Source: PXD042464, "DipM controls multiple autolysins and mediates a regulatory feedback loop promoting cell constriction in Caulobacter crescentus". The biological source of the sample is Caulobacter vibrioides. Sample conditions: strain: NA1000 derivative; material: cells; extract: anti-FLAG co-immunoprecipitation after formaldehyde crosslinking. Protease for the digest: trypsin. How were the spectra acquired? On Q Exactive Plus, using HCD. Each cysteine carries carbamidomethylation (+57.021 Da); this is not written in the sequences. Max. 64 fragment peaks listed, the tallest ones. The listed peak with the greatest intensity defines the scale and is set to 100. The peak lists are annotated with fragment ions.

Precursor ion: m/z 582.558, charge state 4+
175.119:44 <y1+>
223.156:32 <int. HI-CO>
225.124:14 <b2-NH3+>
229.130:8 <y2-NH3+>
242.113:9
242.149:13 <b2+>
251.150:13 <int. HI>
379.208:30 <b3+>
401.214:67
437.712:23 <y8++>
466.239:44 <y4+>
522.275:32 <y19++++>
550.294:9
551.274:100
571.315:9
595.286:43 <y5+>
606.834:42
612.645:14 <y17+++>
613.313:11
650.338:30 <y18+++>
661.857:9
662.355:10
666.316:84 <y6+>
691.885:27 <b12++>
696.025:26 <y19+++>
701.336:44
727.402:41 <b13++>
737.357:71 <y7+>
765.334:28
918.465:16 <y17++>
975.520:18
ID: LQHILVRHEQGAAHAAEGYAR
Confidence: 99%
Calculated monoisotopic mass: 2326.2043 Da
Explained intensity: 63%
Bonds covered: 10 of 20
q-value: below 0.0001
Source protein: Acetolactate synthase (CCNA_02185, A0A0H3CA17)
Position in protein: 59-79